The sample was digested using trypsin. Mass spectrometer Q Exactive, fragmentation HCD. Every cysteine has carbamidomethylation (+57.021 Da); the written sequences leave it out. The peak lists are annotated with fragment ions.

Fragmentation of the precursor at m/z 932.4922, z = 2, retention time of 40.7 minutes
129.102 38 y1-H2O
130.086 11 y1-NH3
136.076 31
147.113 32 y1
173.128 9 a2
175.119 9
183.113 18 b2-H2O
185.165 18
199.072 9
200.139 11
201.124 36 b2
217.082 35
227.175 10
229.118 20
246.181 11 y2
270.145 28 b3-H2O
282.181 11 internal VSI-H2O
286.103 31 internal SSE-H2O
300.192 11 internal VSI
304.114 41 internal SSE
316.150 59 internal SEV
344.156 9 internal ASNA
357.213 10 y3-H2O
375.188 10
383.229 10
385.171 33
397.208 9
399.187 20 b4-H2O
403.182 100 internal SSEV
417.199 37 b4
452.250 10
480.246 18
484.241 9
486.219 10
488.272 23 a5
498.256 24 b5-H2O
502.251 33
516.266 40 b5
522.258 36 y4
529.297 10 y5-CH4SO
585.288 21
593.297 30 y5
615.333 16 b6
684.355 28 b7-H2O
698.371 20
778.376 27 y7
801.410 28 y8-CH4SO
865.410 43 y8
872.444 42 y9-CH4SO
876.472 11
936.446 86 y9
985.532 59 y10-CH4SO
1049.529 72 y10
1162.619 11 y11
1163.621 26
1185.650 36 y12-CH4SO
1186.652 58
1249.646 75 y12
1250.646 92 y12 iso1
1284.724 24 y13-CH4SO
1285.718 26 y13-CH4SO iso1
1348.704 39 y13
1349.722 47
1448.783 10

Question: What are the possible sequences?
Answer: ISSEVVSIIASNAAM(+15.99)EVK
Chance of being right: 99%

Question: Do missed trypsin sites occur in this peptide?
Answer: Count: 0.

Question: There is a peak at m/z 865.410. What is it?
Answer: The ion y8 gives the peak at m/z 865.410; it corresponds to the last 8 residues (SNAAMEVK), charge 1+.